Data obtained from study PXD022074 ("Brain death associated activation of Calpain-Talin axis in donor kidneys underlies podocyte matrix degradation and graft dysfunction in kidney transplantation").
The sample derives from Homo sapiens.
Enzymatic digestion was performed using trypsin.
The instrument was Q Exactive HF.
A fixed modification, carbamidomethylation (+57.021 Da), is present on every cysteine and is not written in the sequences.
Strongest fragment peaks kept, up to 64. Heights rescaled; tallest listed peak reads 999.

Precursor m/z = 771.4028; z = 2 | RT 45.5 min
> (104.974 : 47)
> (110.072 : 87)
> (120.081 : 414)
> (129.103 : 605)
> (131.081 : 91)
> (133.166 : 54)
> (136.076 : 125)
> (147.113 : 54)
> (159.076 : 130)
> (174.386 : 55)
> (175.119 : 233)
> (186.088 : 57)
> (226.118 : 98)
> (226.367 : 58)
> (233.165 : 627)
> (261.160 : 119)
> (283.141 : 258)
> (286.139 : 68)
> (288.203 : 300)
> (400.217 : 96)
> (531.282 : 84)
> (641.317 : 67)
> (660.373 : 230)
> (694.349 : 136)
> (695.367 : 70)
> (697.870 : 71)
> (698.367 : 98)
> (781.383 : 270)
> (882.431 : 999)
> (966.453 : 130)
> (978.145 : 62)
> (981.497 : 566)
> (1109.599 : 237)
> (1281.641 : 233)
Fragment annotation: y1+ +R 175.119, y2+ +L 288.203, y5+ +GGE 531.282, y6+ +Y 694.349, y7+ +S 781.383, y8+ +T 882.431, y9+ +V 981.497, y10+ +K 1109.599, y12+ +GD 1281.641, y12++ 641.317, y13++ +L 697.870, b2+ +FL 261.160, b6+ 660.373, y3-NH3+ 400.217, a2+ 233.165, internal-LGD 286.139, imm. F 120.081, imm. Y 136.076, y13++ isotope 698.367
Call: FLGDKVTSYGGELR (confidence 99%)
Mods: none; Elemental formula: C69H108N18O22; Error: +1.6 ppm; Protein: Basement membrane-specific heparan sulfate proteoglycan core protein (HSPG2, P98160); Residues: 997-1010; Taxon: Homo sapiens; Observed mass: 1540.791 Da; Order not shown by the fragments: G3-D4, G10-E12